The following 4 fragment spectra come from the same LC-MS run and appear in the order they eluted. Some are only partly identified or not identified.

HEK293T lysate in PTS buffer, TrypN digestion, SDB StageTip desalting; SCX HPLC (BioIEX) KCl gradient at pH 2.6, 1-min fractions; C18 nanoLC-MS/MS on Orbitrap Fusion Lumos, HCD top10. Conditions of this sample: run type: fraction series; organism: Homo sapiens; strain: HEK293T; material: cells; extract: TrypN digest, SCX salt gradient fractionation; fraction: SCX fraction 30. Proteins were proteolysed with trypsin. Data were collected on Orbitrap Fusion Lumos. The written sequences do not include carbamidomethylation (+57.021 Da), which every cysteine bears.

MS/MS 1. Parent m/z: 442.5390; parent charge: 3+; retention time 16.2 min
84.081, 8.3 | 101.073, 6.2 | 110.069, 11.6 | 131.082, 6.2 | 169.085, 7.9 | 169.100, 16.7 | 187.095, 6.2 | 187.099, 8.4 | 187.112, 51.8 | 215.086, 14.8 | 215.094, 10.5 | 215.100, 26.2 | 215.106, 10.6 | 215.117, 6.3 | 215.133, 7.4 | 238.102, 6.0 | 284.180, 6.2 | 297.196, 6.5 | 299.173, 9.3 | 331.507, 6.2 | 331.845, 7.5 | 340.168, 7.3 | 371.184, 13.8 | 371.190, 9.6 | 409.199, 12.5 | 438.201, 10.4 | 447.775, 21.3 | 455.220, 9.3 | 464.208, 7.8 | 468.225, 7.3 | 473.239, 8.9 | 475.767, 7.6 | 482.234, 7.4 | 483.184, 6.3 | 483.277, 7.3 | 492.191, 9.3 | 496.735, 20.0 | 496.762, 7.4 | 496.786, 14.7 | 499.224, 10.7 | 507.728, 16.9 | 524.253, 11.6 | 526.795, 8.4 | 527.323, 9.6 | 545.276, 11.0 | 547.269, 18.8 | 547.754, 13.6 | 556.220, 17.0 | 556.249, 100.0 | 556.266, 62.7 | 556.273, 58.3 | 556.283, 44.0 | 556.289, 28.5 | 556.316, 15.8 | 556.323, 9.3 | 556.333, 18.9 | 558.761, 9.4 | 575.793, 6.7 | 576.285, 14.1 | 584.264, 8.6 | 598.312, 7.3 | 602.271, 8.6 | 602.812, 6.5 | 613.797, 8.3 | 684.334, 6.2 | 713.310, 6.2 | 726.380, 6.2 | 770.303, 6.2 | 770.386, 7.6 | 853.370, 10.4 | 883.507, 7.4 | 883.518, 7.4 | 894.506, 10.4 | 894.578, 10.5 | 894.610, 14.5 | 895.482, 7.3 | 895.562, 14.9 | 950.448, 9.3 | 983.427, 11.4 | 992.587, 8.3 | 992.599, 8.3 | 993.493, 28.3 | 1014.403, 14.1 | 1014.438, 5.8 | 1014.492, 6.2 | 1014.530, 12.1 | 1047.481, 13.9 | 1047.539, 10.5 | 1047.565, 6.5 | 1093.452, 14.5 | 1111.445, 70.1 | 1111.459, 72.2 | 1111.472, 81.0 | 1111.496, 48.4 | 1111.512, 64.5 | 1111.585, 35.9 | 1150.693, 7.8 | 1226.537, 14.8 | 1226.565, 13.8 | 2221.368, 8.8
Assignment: VDPPM[Oxidation]GEEGNHK - 0.99
PTMs: oxidation on M5; Precursor mass error: +17.6 ppm
Assignments:
556.249,b5
1111.472,y10
187.112,a2
215.100,b2
507.728,y9^2
1226.537,y11
1093.452,y10-H2O
1047.481,y10-CH4SO
547.754,y10-NH3^2
409.199,b4
110.069,immonium H
499.224,y9-NH3^2
438.201,y4-NH3
853.370,b8-H2O
455.220,y4
584.264,y5
84.081,immonium K-NH3
284.180,y2
713.310,y6
1014.438,y9

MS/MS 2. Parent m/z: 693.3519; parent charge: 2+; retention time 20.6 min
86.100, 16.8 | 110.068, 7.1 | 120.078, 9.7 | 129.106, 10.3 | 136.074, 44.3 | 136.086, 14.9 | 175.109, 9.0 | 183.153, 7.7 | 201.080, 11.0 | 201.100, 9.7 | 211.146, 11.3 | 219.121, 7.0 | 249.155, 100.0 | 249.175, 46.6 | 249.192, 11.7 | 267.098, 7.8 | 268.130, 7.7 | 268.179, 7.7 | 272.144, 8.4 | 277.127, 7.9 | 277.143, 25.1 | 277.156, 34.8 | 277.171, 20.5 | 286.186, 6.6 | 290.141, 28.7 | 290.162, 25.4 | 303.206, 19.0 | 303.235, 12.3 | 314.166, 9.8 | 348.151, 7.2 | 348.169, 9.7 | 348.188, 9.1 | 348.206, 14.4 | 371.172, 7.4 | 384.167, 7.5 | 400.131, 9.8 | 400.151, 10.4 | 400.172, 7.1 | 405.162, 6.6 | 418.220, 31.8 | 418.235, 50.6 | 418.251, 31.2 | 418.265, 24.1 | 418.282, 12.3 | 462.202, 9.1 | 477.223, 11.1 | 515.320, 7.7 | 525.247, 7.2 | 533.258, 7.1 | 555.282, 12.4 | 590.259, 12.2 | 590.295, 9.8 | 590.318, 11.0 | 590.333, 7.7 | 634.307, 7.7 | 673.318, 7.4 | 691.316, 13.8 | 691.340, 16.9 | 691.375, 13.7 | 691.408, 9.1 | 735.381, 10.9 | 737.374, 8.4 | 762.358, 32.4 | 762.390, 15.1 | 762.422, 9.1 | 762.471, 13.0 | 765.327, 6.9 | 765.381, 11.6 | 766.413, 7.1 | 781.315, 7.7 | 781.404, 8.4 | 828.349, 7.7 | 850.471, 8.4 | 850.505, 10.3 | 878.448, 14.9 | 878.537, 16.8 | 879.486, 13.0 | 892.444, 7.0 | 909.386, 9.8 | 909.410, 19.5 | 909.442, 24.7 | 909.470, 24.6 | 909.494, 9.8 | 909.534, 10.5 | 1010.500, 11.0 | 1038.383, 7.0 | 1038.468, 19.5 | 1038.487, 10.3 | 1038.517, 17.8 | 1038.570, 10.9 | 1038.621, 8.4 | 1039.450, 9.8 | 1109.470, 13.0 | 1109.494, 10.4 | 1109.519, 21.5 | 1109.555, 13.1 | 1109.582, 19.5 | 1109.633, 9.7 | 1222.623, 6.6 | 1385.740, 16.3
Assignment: no peptide assigned

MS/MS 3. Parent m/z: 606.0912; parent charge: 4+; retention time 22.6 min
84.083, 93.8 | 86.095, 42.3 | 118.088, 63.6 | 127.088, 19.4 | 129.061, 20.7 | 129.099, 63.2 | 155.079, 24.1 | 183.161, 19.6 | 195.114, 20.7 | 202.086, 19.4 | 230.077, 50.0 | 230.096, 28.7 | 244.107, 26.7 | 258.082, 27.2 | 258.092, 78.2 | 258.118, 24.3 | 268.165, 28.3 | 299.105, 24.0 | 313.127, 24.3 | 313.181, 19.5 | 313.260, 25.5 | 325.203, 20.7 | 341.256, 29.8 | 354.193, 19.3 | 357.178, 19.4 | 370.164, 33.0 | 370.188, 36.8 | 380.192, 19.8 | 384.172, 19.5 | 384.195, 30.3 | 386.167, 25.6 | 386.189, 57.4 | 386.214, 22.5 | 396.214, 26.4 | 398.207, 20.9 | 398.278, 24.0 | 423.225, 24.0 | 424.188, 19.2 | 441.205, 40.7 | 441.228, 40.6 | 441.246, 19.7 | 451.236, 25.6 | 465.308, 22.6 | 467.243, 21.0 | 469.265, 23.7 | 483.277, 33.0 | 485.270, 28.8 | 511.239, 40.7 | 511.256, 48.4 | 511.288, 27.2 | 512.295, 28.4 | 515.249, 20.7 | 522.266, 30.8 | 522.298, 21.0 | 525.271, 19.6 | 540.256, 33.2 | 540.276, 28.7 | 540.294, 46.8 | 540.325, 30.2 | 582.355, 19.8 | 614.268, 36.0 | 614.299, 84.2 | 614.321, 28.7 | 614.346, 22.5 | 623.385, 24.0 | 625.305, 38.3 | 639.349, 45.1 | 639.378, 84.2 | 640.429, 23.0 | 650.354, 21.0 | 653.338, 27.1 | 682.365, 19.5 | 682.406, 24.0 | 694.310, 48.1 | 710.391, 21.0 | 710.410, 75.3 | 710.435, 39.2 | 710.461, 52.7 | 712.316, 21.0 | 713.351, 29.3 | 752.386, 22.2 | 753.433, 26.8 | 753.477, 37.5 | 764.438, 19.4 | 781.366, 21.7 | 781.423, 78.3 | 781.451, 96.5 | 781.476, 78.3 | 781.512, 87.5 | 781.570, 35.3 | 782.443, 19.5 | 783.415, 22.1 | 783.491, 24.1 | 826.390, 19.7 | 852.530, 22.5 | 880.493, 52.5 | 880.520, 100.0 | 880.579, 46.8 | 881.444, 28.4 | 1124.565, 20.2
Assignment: unassigned

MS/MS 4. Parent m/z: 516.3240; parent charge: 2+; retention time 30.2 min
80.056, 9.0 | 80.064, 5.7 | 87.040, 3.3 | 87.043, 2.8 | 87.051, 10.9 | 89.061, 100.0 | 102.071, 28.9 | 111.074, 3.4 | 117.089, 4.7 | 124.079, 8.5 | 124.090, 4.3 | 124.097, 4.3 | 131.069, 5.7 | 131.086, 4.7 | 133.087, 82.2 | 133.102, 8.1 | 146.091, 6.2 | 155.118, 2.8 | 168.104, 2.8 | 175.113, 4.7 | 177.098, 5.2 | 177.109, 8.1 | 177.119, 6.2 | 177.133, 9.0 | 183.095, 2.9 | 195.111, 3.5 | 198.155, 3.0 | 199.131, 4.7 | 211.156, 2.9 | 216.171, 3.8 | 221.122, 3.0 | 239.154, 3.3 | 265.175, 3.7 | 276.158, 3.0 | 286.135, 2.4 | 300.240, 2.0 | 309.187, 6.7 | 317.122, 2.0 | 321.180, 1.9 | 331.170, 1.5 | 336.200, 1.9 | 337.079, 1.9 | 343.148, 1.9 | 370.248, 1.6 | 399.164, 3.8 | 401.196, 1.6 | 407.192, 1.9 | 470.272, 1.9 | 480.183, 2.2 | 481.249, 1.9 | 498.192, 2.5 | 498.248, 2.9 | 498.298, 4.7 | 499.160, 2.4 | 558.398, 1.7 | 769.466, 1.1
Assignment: no confident match